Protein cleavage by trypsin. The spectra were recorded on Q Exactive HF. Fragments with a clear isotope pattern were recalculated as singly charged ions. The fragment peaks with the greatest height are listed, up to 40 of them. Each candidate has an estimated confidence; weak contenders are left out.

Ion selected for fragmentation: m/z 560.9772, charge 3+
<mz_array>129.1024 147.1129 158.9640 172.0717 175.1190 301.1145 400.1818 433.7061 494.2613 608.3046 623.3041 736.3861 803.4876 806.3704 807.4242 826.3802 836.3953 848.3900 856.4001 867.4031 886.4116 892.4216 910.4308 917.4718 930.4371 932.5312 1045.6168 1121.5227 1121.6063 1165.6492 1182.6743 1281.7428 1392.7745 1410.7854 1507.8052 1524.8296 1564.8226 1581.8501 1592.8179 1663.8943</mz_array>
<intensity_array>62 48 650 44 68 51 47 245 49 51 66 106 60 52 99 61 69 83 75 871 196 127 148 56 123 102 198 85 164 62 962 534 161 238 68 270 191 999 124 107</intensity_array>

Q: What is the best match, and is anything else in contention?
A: VGNEVHIEYIRPVR [confident]

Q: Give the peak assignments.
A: 129.10: a2; 172.07: GN internal; 175.12: y1; 301.11: GNE internal; 400.18: b4; 803.49: y6; 932.53: y7; 1045.62: y8; 1165.65: y9-NH3; 1182.67: y9; 1281.74: y10; 1392.77: y11-H2O; 1410.79: y11; 1507.81: y12-NH3; 1524.83: y12; 1564.82: y13-NH3; 1581.85: y13

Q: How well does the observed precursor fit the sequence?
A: We calculate m/z 560.9775, so the error is -0.6 ppm.

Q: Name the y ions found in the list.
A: y1, y6, y7, y8, y9, y10, y11, y12 and y13.

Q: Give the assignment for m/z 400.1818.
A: The annotation at m/z 400.1818 is b4, which stands for the first 4 residues (VGNE), charge 1+.

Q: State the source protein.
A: Uncharacterized protein (NVIE_028510, A0A060HPQ8), residues 99 to 112.